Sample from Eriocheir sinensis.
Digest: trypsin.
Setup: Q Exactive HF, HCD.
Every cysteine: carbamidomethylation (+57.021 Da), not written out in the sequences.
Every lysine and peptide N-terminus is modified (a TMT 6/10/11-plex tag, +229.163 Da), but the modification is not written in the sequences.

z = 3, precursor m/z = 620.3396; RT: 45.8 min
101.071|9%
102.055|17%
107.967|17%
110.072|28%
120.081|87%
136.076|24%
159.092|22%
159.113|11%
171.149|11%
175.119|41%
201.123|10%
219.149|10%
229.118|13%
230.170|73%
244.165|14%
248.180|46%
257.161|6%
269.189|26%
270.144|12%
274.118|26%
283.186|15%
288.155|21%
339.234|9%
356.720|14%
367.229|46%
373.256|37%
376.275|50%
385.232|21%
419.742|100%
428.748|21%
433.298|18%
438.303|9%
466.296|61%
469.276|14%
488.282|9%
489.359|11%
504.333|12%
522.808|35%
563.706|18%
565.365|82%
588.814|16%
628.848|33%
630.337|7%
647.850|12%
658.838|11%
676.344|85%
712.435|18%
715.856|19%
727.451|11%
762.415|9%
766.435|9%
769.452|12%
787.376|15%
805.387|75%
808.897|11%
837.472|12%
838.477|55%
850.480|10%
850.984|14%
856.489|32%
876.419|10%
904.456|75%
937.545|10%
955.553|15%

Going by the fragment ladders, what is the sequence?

Precursor m/z 620.3396 at 3+ works out to 1857.997 Da neutral mass.

y series from the C-terminal end, starting value H2O + H+ (19.018):
y1 175.119: +156.101 = R
y3 373.256: +198.137 = perhaps V + V
y4 488.282: +115.026 = D
y6 676.344: +188.062 = a gap that fits G + M, or S + T (order open)
y7 805.387: +129.043 = E
y8 904.456: +99.069 = V
What is left from the last y ion to MH+: 954.55 = an unread stretch

The b ladder begins at 1.007 (a proton) and is read from the N-terminus:
b1 367.229: +366.222 = H with the terminal +229.16
b2 466.296: +99.067 = V
b3 565.365: +99.069 = V
b4 712.435: +147.070 = F
b5 769.452: +57.017 = G
b6 856.489: +87.037 = S
b7 955.553: +99.064 = V

These steps get as far as HVVFGSVVE[188.062]D[198.137]R, leaving the gaps open.

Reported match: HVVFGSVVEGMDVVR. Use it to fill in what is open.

188.062: GM, 188.062 by calculation
198.137: VV, 198.137 by calculation
Whole peptide: calculated 1857.997 Da, measured 1857.997.

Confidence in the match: 0.99
What each peak is:
ion	m/z
y(1) +R	175.119
y(3) +VV	373.256
y(4) +D	488.282
y(6) +GM	676.344
y(7) +E	805.387
y(8) +V	904.456
b(1) +H	367.229
b(2) +V	466.296
b(3) +V	565.365
b(3) 2+	283.186
b(4) +F	712.435
b(4) 2+	356.720
b(5) +G	769.452
b(5) 2+	385.232
b(6) +S	856.489
b(6) 2+	428.748
b(7) +V	955.553
y(2)-NH3	257.161
y(7)-H2O	787.376
b(6)-H2O	838.477
b(6)-H2O 2+	419.742
b(7)-H2O	937.545
b(7)-H2O 2+	469.276
a(1)	339.234
a(2)	438.303
VE-CO internal	201.123
VE internal	229.118
immonium E	102.055
immonium H	110.072
immonium F	120.081
tag ion	230.170